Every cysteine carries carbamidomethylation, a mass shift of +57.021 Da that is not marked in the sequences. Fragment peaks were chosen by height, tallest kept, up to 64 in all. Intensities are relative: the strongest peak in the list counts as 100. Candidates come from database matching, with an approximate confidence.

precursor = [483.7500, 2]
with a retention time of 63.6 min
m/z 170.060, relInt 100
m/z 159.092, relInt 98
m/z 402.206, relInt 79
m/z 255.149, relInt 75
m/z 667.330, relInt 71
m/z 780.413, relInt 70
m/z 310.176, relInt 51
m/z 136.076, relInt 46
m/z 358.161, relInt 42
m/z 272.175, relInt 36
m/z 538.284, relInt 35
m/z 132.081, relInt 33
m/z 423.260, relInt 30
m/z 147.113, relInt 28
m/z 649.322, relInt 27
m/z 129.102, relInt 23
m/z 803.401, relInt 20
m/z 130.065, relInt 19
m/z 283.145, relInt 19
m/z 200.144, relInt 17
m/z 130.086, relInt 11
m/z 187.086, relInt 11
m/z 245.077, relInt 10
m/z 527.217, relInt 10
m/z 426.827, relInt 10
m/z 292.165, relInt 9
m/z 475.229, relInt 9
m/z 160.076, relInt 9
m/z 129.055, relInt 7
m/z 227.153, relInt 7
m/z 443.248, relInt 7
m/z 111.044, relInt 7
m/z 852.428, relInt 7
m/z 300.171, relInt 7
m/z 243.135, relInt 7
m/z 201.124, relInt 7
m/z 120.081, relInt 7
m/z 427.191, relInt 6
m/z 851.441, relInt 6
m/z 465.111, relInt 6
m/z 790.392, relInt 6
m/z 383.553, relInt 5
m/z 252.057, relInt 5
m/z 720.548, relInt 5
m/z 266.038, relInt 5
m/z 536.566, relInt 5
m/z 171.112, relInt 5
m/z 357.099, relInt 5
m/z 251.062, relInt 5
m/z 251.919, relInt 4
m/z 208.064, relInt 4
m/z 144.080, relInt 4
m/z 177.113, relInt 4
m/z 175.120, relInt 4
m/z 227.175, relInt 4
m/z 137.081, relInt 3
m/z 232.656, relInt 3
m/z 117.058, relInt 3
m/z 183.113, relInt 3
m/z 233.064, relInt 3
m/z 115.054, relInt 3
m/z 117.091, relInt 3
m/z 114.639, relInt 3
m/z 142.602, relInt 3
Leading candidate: WLEDIYK
Posterior probability: 99%
Also possible: none in contention
Molecular formula: C47H67N9O13; Calculated mass: 965.4858 Da; Precursor error: -0.4 ppm; Share of listed intensity explained: 52%; Bond coverage: 6 of 6; Protein's organism: Homo sapiens; Precursor neutral mass: 965.485 Da
Fragment ions: 147.11 -> y1; 310.18 -> y2; 423.26 -> y3; 538.28 -> y4; 667.33 -> y5; 780.41 -> y6; 300.17 -> b2; 129.10 -> y1-H2O; 130.09 -> y1-NH3; 292.17 -> y2-H2O; 649.32 -> y5-H2O; 272.18 -> a2; 243.14 -> int. LE; 245.08 -> int. ED; 358.16 -> int. LED; 136.08 -> immonium Y; 159.09 -> immonium W; 137.08 -> immonium Y iso1

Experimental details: Taxonomy: Homo sapiens. The proteins underwent trypsin digestion. Fragmentation | HCD.